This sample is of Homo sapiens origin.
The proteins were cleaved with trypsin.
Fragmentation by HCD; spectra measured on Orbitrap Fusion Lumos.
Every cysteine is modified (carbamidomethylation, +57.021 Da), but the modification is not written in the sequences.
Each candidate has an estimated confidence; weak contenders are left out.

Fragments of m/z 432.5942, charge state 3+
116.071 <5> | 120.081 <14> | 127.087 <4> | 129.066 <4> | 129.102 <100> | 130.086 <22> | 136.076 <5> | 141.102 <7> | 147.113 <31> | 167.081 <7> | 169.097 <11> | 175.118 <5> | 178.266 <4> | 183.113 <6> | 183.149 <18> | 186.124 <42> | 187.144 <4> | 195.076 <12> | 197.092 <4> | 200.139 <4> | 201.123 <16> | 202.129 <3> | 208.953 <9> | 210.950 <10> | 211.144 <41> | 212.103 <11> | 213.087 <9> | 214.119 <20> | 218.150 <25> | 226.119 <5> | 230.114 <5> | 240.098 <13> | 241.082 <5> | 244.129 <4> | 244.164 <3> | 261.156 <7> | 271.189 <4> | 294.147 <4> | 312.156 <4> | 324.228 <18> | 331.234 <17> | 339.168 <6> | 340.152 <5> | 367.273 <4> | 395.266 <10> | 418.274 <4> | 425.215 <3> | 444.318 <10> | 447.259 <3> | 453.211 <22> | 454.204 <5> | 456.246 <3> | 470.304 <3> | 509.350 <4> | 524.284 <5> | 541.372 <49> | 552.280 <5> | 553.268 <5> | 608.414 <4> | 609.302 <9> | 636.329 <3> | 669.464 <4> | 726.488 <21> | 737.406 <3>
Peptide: QEVNVGKPLIAK
Posterior probability: 99%
Alternative assignments: none
Mods: none
Source protein: Mucosa-associated lymphoid tissue lymphoma translocation protein 1 (MALT1, Q9UDY8)
Species: Homo sapiens
Measured neutral mass: 1294.761 Da
Residues whose order the peaks leave open: Q1-V3, N4-V5
Fragment matches:
y1-H2O 129.10
y5 541.37
y1 147.11
y2 218.15
y1-NH3 130.09
b4-H2O 453.21
y7 726.49
int PLI 324.23
y3 331.23
y2-NH3 201.12
b2-H2O 240.10
int PLIA 395.27
y4 444.32
b6-H2O 609.30
b3-H2O 339.17
b5-H2O 552.28
b2-NH3 241.08
a2 230.11
b3-NH3 340.15
y2-H2O 200.14
y6 669.46
y5++ 271.19
y9++ 470.30